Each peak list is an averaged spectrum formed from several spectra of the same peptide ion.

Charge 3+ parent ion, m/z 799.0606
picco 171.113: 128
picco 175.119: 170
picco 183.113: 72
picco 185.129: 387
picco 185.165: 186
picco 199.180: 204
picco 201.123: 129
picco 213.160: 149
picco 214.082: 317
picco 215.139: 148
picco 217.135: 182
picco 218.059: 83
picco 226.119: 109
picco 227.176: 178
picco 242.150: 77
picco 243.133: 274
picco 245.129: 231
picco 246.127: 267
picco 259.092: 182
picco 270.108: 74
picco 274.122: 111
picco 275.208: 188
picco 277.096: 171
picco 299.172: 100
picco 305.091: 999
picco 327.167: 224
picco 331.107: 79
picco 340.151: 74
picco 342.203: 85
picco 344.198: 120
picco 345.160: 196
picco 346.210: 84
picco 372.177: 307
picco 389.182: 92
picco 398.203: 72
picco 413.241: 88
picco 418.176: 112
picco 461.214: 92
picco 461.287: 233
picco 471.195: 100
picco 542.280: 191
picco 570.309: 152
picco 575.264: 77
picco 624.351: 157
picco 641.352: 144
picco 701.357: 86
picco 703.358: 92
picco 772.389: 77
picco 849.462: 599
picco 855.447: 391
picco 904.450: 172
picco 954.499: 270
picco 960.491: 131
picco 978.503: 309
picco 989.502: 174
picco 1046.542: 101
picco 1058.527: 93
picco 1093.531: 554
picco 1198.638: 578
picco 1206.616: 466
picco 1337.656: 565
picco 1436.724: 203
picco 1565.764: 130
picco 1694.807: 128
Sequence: SGC[Carbamidomethyl]LAVIEEVMLDEPQYWKK
Reliability: firm
Close rivals: none in contention
PTMs: carbamidomethylation on C3
Explained intensity: 69%
From protein: D-tagatose-1,6-bisphosphate aldolase subunit GatZ (gatZ, P0C8J8)
Residues: 309-328
Species: Escherichia coli
Residues whose order the peaks leave open: S1-C3, A5-V6, P15-Q16
Peak assignments:
int. AV: 171.11
int. LA: 185.13
int. VI-CO: 185.17
int. VI: 213.16
int. IE-CO: 215.14
int. ML-CO: 217.14
int. GC[Carbamidomethyl]: 218.06
int. PQ: 226.12
int. IE: 243.13
int. ML: 245.13
int. C[Carbamidomethyl]L-CO: 246.13
int. EE: 259.09
int. C[Carbamidomethyl]L: 274.12
y2: 275.21
a3: 277.10
b3: 305.09
int. VIE: 342.20
int. VML: 344.20
int. C[Carbamidomethyl]LA: 345.16
int. IEE: 372.18
int. PQY: 389.18
int. AVIE: 413.24
b4: 418.18
y3: 461.29
int. PQYW: 575.26
y4: 624.35
int. PQYWK: 703.36
y6: 849.46
y14^2: 904.45
y7-H2O: 960.49
y7: 978.50
y16^2: 989.50
b10: 1058.53
y8: 1093.53
y9: 1206.62
y10: 1337.66
y11: 1436.72
y12: 1565.76
y13: 1694.81

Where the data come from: This one is from Escherichia coli. Peptides were fragmented with HCD.